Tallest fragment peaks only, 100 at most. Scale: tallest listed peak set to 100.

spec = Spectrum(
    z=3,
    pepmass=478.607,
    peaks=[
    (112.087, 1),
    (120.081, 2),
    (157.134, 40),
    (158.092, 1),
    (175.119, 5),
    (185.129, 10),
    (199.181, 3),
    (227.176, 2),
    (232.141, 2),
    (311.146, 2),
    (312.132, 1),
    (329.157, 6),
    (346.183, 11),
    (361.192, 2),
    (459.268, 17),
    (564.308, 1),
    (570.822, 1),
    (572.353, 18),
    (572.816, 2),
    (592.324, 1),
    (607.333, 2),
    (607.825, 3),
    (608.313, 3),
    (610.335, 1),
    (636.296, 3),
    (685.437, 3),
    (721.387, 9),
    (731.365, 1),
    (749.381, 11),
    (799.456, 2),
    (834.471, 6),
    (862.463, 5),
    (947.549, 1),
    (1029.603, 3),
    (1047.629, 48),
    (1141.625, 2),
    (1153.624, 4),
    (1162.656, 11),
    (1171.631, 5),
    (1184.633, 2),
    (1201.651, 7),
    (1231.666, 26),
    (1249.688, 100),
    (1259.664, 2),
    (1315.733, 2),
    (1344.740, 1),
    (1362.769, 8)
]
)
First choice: ALSDGGLLILLNGR with a sodium ion in place of a proton (+21.982 Da) (unlocalised) (0.90)
Precursor neutral mass: 1432.799 Da
Identified fragments:
  175.12 y1
  232.14 y2
  346.18 y3
  459.27 y4
  572.35 y5
  685.44 y6
  1162.66 y11
  1249.69 y12
  1362.77 y13
  185.13 b2
  636.30 b7
  749.38 b8
  862.46 b9
  158.09 y1-NH3
  329.16 y3-NH3
  731.37 b8-H2O
  157.13 a2
  721.39 a8
  834.47 a9
  199.18 internal LL-CO
  227.18 internal LL
  112.09 Imm-R-NH3

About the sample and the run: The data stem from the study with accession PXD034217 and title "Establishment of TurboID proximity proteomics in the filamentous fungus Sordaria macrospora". Species of origin: Sordaria macrospora. Protease: trypsin. Data acquired on Q Exactive HF. The peak lists were processed by MaxQuant, which moves fragments of known charge to their 1+ m/z.